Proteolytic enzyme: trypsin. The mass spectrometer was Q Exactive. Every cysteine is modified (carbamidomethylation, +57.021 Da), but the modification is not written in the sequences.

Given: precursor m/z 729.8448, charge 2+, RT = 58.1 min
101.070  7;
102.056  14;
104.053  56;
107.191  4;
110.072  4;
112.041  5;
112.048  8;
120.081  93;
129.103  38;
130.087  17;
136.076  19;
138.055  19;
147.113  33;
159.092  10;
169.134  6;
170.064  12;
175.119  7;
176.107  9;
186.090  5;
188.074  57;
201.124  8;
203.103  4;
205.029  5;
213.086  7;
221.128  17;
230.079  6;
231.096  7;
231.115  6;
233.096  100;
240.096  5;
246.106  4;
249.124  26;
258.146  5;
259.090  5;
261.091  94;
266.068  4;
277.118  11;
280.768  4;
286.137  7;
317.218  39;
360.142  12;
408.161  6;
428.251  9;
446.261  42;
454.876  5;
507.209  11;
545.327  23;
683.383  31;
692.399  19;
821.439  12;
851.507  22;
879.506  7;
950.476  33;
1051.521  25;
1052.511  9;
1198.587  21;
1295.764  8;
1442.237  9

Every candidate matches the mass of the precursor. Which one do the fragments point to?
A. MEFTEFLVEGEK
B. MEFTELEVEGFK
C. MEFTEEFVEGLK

C (MEFTEEFVEGLK). Looking at matched b and y ions, we get 7 for A, 7 for B and 11 for C.

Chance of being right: 0.99
Marked peaks:
147.113	y1
317.218	y3
446.261	y4
545.327	y5
692.399	y6
821.439	y7
950.476	y8
1051.521	y9
1198.587	y10
261.091	b2
408.161	b3
129.103	y1-H2O
130.087	y1-NH3
428.251	y4-H2O
233.096	a2
203.103	int(TE-CO)
213.086	int(TE-H2O)
221.128	int(FT-CO)
231.096	int(TE)
249.124	int(FT)
259.090	int(EE)
277.118	int(EF)
286.137	int(VEG)
360.142	int(TEE)
507.209	int(EFTE)
102.056	imm(E)
104.053	imm(M)
120.081	imm(F)